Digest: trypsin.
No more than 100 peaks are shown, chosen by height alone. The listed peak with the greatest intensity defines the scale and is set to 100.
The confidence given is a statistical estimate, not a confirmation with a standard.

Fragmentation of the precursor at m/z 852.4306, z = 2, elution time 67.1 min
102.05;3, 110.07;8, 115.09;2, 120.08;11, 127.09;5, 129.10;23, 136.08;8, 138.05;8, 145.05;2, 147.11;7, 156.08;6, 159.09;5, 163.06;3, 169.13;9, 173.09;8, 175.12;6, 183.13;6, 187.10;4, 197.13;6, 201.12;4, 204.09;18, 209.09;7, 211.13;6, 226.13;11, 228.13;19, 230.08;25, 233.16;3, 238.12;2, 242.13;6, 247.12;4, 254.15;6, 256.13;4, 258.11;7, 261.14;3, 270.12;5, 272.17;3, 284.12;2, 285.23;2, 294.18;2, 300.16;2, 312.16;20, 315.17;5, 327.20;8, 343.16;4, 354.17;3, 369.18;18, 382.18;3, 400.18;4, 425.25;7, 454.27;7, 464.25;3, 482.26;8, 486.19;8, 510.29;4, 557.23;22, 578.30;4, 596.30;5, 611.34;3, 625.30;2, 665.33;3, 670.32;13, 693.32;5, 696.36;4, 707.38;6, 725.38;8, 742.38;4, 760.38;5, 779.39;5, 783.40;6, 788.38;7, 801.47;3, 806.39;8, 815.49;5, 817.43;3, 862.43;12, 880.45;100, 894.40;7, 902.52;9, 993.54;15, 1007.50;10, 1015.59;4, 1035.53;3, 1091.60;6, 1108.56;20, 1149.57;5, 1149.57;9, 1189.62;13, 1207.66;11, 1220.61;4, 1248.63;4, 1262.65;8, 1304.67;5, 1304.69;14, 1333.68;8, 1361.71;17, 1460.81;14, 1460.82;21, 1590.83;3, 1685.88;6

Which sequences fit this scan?
DGGLGPVDIPLIADTNH (near certain)

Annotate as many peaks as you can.
110.07 = immonium H, 156.08 = y1, 228.13 = int GGL, 254.15 = int GPV, 270.12 = y2, 300.16 = int IAD, 315.17 = a4, 343.16 = b4, 369.18 = int GPVD, 382.18 = b5-H2O, 400.18 = b5, 486.19 = y4, 510.29 = int PLIAD, 557.23 = y5, 578.30 = b7-H2O, 596.30 = b7, 611.34 = int PLIADT, 670.32 = y6, 693.32 = b8-H2O, 783.40 = y7, 862.43 = y8-H2O, 880.45 = y8, 993.54 = y9, 1108.56 = y10, 1189.62 = y11-H2O, 1304.69 = y12, 1361.71 = y13

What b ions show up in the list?
b4, b5 and b7.

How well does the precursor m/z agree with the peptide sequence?
Error in ppm: -3.5 (calculated m/z 852.4336).

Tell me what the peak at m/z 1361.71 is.
m/z: 1361.71 | Ion: y13 | Description: the last 13 residues (GPVDIPLIADTNH), charge 1+

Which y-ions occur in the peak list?
y1, y2, y4, y5, y6, y7, y8, y9, y10, y12 and y13.